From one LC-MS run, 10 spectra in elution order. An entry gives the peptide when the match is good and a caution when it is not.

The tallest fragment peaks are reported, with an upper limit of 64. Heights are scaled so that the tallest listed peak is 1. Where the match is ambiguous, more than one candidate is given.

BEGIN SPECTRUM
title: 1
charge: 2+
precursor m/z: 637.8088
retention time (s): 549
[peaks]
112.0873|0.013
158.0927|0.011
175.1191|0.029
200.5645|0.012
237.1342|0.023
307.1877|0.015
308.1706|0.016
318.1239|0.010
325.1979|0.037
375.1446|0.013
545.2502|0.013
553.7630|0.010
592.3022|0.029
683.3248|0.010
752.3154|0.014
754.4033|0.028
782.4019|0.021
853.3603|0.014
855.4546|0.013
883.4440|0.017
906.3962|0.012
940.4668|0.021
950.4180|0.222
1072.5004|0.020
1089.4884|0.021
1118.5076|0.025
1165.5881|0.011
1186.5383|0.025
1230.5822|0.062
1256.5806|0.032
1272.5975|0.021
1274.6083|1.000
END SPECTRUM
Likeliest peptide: RPDLIESEC[+57.0215]R, 70%
Assigned peaks: 112.09: Imm-R-NH3, 158.09: y1-NH3+, 175.12: y1+, 237.13: b2-NH3+, 318.12: y2-NH3+, 940.47: b8+, 1118.51: y9+, 1274.61: prec+

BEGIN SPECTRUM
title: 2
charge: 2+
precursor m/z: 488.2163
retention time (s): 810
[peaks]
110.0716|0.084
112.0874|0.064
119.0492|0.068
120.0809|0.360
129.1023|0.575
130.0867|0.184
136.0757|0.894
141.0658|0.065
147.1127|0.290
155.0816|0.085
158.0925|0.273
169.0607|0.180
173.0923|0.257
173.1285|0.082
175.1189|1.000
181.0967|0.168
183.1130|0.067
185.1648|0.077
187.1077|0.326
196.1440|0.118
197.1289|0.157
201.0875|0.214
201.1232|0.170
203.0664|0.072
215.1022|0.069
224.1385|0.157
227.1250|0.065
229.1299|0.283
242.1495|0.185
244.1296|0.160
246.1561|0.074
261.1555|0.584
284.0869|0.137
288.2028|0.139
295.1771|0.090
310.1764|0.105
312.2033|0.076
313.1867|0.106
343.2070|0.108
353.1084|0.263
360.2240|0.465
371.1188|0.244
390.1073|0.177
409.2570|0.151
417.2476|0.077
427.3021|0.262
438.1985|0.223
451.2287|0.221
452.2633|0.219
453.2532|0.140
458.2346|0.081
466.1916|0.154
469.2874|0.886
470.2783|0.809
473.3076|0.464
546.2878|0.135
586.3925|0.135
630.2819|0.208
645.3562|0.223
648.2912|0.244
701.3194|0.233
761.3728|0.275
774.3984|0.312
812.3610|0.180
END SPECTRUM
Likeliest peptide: YC[+57.0215]NDLYK, 50%
Assigned peaks: 129.10: y1-H2O+, 130.09: y1-NH3+, 136.08: Imm-Y, 147.11: y1+, 310.18: y2+, 812.36: y6+

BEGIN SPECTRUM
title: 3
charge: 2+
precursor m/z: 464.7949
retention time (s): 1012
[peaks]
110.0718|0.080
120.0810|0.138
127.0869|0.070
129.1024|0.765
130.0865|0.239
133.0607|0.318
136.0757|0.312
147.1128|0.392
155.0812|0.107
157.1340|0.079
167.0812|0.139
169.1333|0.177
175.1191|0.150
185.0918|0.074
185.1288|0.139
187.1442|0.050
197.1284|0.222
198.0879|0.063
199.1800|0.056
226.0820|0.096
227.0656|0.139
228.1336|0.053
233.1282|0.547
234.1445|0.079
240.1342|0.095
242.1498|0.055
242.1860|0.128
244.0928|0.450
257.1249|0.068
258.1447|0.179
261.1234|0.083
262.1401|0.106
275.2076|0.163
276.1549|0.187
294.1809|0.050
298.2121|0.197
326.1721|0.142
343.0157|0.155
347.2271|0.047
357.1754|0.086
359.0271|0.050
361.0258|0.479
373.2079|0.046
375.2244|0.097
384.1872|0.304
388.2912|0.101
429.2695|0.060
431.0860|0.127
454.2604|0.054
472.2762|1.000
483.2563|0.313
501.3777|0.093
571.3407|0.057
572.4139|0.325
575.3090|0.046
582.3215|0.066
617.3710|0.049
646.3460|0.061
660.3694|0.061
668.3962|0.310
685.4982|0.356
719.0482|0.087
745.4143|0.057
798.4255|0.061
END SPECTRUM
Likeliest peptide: DQIALLKK, 98%
PTMs: none | Share of listed intensity explained: 31% | Bonds covered: 6 of 7
Assigned peaks: 129.10: y1-H2O+, 130.09: y1-NH3+, 147.11: y1+, 226.08: b2-H2O+, 227.07: b2-NH3+, 244.09: b2+, 275.21: y2+, 298.21: IAL internal, 357.18: b3+, 388.29: y3+, 501.38: y4+, 572.41: y5+, 685.50: y6+

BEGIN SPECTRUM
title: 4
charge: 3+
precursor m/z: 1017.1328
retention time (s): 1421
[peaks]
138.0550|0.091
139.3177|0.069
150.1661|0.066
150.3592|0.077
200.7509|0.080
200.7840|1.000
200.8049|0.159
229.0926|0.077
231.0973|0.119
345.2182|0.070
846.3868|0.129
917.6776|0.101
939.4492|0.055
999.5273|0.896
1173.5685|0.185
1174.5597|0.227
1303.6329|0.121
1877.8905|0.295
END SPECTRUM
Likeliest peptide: no confident match

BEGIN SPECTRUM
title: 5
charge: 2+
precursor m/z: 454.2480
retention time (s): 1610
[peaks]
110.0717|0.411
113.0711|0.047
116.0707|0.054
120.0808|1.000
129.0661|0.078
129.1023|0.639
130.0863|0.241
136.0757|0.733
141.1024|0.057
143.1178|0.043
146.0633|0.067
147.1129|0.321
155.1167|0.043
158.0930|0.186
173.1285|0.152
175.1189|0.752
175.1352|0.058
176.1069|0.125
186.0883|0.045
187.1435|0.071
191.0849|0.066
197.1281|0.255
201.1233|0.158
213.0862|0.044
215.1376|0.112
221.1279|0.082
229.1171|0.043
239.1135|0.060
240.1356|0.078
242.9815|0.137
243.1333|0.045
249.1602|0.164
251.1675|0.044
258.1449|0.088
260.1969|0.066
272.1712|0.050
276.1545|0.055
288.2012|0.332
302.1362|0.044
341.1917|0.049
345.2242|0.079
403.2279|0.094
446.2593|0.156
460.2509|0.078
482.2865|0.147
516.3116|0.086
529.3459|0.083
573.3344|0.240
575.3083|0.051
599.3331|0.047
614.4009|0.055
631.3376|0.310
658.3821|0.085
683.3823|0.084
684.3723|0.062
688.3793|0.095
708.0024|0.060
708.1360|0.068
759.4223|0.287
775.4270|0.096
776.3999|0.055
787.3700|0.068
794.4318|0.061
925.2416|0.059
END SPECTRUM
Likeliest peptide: KEGFIGEK, 75%
Assigned peaks: 120.08: Imm-F, 129.10: y1-H2O+, 130.09: y1-NH3+, 147.11: y1+, 240.14: b2-H2O+, 258.14: b2+, 276.15: y2+, 446.26: y4+, 575.31: b5+

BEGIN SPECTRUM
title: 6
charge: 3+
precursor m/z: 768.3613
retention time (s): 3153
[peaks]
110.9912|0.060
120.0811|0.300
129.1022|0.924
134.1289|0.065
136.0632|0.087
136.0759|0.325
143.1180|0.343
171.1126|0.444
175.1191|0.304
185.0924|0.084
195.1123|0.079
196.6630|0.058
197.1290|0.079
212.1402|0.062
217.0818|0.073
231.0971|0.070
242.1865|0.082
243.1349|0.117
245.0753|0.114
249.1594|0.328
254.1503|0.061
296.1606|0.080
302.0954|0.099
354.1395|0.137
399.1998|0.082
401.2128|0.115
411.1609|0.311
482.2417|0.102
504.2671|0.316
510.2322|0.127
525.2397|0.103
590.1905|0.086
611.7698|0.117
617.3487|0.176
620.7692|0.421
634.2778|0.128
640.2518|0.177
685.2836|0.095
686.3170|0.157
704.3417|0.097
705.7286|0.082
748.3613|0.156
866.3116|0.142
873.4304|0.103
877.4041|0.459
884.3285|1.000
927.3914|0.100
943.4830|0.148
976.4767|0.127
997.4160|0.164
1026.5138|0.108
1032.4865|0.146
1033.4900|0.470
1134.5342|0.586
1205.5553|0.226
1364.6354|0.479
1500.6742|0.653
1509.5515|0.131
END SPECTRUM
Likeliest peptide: unassigned

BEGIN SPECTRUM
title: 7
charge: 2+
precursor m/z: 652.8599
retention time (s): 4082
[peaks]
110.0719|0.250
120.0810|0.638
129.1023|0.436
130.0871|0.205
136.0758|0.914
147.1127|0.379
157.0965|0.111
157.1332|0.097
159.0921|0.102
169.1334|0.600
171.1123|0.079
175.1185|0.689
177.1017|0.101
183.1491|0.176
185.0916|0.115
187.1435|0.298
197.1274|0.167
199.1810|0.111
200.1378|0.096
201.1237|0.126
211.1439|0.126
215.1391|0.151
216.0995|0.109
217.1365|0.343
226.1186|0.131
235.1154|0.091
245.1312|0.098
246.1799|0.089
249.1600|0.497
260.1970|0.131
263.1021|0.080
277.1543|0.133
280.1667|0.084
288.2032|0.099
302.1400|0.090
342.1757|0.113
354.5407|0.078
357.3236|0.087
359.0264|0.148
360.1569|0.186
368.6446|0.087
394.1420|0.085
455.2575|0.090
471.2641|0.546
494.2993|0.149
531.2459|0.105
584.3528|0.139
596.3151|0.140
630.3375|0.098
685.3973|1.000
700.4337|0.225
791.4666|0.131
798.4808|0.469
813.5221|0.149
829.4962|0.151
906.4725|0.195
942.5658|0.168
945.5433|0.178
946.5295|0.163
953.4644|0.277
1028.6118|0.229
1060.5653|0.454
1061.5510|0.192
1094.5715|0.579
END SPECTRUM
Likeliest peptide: LMDFITIPQAR, 90%
PTMs: none | Share of listed intensity explained: 34% | Bonds covered: 8 of 10
Assigned peaks: 120.08: Imm-F, 175.12: y1+, 217.14: a2+, 245.13: b2+, 360.16: b3+, 394.14: MDF internal, 471.26: y4+, 584.35: y5+, 596.32: y10++, 685.40: y6+, 798.48: y7+, 945.54: y8+, 1060.57: y9+

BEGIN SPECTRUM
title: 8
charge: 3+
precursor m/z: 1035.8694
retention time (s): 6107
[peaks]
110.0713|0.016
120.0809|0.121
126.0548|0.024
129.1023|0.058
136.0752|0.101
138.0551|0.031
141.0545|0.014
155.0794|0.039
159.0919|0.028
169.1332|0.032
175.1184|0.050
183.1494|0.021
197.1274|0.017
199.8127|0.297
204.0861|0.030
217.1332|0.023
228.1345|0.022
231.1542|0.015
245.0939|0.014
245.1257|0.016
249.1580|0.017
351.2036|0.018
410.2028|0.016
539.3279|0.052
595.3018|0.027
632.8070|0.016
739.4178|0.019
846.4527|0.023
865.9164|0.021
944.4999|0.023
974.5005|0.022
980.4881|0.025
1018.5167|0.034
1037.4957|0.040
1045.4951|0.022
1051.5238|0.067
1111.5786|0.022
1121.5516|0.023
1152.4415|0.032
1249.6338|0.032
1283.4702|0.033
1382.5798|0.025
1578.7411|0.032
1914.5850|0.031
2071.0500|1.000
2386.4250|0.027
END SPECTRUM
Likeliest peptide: unknown

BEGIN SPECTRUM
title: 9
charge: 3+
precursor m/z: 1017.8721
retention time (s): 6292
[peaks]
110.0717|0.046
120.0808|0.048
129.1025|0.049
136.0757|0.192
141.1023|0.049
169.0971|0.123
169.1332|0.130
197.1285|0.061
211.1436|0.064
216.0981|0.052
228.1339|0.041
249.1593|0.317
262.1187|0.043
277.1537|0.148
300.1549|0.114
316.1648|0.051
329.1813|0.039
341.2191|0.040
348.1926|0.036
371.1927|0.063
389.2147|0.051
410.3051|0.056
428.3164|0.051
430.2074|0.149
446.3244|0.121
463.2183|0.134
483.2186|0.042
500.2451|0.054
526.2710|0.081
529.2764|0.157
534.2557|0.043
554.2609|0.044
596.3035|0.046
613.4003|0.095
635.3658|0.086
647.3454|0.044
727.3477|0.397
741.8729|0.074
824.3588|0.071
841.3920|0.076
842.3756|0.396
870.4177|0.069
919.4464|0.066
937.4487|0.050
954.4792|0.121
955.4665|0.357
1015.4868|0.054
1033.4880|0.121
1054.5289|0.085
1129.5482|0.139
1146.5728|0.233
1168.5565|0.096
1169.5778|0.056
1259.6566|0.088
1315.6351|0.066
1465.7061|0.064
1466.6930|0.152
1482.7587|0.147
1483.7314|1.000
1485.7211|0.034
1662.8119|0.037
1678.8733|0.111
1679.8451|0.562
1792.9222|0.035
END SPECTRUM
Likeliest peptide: unassigned

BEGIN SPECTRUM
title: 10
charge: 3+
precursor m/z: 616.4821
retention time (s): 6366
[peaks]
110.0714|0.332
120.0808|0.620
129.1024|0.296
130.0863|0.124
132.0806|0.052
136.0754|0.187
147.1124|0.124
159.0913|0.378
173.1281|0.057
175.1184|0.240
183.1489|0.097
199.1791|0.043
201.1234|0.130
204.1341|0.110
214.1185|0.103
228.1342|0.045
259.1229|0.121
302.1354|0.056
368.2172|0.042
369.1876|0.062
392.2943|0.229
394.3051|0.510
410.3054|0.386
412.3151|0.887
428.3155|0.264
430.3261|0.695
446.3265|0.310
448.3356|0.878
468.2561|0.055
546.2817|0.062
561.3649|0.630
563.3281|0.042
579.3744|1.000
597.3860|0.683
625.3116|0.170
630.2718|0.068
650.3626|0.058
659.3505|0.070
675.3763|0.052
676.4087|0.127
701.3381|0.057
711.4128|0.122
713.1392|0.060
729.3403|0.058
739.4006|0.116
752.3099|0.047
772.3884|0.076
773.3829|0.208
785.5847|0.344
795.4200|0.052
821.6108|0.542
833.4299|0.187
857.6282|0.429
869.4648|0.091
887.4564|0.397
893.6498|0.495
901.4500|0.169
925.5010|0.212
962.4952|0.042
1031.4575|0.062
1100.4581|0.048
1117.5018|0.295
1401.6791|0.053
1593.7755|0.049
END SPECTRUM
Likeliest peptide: not identified

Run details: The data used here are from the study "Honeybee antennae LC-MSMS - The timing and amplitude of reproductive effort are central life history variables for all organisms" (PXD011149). organism=Apis mellifera. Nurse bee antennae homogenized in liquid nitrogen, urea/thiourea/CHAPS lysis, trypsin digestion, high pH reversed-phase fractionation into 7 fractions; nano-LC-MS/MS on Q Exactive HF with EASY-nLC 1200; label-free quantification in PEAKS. Proteins were digested with trypsin.